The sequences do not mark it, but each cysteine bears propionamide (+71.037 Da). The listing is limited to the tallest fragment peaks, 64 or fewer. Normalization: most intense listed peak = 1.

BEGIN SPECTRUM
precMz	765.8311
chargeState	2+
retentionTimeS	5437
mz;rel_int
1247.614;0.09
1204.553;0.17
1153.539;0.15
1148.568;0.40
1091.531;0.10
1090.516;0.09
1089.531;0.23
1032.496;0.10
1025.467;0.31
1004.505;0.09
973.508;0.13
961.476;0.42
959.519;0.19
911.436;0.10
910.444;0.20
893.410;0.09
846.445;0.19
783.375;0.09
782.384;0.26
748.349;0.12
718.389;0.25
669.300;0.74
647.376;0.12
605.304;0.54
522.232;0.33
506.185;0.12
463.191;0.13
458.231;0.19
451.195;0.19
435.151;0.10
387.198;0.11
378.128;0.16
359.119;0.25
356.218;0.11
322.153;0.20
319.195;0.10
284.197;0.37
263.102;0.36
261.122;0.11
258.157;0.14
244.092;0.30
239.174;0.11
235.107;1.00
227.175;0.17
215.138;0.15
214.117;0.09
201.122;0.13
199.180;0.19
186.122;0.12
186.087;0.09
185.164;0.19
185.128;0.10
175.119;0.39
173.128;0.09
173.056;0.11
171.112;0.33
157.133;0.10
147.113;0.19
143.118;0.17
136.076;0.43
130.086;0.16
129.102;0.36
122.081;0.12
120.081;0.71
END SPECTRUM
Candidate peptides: {"DFDGADQIFAEM(ox)R": "99%"}
Modifications: oxidation on M12
Calculated monoisotopic mass: 1529.6457 Da
Precursor mass error: +1.3 ppm
Explained intensity: 58%
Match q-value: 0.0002
Source protein: Pentatricopeptide repeat-containing protein-mitochondrial domain-containing protein (PANT1444_LOCUS21113, A0A7S0I5D6)
Measured neutral mass: 1529.648 Da
Stretches of unproven order: D1-F2
Annotation: 235.107 is a2+, 669.300 is y5+, 120.081 is immonium F, 605.304 is y5-CH4SO+, 961.476 is y8-CH4SO+, 175.119 is y1+, 263.102 is b2+, 522.232 is y4+, 1025.467 is y8+, 244.092 is int. DGA, 782.384 is y6+, 359.119 is int. DGAD, 718.389 is y6-CH4SO+, 1089.531 is y10-CH4SO+, 322.153 is y2+, 910.444 is y7+, 458.231 is y4-CH4SO+, 451.195 is y3+, 846.445 is y7-CH4SO+, 1204.553 is y11-CH4SO+, 378.128 is b3+, 1153.539 is y10+, 258.157 is y2-CH4SO+, 506.185 is b5+, 387.198 is y3-CH4SO+, 435.151 is b4+, 893.410 is y7-NH3+

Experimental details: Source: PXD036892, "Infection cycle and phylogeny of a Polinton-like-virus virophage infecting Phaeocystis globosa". Conditions of this sample: method: Q Exactive HF. Peptides were generated by digestion with trypsin. Fragmentation by HCD.